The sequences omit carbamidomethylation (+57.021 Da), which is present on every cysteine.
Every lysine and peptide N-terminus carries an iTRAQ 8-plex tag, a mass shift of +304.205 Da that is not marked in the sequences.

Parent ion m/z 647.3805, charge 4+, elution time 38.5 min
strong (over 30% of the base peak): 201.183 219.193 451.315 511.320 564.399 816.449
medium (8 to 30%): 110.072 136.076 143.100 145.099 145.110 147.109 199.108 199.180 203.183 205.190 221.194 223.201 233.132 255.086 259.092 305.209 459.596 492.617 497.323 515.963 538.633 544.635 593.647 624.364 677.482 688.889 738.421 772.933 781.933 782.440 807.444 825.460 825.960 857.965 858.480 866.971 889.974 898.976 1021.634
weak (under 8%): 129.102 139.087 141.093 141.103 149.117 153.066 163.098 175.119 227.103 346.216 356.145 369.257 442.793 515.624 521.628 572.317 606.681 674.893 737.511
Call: KFHPEEVSSM[Oxidation]ILLK
ID confidence: 99%
Molecular formula: C97[13C]21H196N27[15N]3O31S
Precursor error: -3.5 ppm
Explained intensity: 55%
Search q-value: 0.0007
Peaks accounted for:
  110.072 Imm-H
  199.108 int. PE-28
  227.103 int. PE
  259.092 int. EE
  305.209 intact tag
  356.145 int. PEE
  369.257 b1^2
  442.793 b2^2
  451.315 y1
  459.596 b6^3
  492.617 b7^3
  511.320 b3^2
  521.628 b8^3
  564.399 y2
  624.364 b5^2
  677.482 y3
  688.889 b6^2
  737.511 b1
  738.421 b7^2
  772.933 b8-18^2
  781.933 b8^2
  782.440 b8^2 M+1
  816.449 b9-18^2
  825.460 b9^2
  825.960 b9^2 M+1
  889.974 b10-18^2
  898.976 b10^2
  1021.634 b3

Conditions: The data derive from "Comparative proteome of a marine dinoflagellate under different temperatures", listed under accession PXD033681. The sample was sourced from Prorocentrum donghaiense. Recorded for this sample: material: cells; medium: K medium in filtered seawater (30 psu); itraq mix: 19, 22, 25 and 28 °C, two biological replicates each. Proteins were cut into peptides with trypsin. How were the spectra acquired? On Q Exactive, using HCD.